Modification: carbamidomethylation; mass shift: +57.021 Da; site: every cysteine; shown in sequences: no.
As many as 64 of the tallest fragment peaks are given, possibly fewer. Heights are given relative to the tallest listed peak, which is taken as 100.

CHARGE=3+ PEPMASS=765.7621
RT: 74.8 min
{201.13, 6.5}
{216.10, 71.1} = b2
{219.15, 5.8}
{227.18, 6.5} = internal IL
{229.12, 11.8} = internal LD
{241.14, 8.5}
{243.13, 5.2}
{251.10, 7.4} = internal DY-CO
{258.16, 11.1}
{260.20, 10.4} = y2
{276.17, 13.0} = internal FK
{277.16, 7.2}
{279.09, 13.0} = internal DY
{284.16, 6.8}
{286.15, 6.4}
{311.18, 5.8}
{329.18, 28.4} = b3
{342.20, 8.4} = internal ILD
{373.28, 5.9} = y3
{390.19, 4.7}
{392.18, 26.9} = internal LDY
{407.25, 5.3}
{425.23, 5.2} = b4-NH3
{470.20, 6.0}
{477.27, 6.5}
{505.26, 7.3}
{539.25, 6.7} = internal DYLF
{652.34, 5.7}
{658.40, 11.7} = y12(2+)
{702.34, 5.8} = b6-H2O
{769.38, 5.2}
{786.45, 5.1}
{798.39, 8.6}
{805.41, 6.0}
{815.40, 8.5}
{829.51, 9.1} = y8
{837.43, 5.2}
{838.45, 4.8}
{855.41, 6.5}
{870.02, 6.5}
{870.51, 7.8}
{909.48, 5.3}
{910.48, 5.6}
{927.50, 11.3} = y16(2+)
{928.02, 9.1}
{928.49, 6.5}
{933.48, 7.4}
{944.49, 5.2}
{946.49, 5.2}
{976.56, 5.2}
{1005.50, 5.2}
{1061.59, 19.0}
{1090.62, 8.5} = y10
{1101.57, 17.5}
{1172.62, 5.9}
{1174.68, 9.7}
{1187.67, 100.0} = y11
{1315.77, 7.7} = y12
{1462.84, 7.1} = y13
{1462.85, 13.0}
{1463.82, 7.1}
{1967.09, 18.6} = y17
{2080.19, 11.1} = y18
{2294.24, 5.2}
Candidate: SQILDYLFKPNFGASLQILK
Posterior probability: 99%
Error: -1.3 ppm
Bond coverage: 10 of 19
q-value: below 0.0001
Protein: Galactocerebrosidase (galcb, A0A8C7T6Q3)
Location: 64-83
Organism: Oncorhynchus mykiss

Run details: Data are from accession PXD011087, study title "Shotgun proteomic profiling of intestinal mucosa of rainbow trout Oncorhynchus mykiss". Species: Oncorhynchus mykiss. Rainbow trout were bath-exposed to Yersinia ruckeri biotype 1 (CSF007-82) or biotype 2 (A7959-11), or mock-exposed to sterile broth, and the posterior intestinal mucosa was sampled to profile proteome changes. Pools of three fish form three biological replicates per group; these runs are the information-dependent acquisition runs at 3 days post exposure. Sample conditions: material: posterior intestinal mucosa; treatment: Yersinia ruckeri biotype 2 (A7959-11) bath exposure; time: 3 days post exposure; extract: FASP tryptic digest. The protein sample was treated with trypsin for digestion. The mass spectrometer used for acquisition was TripleTOF 5600.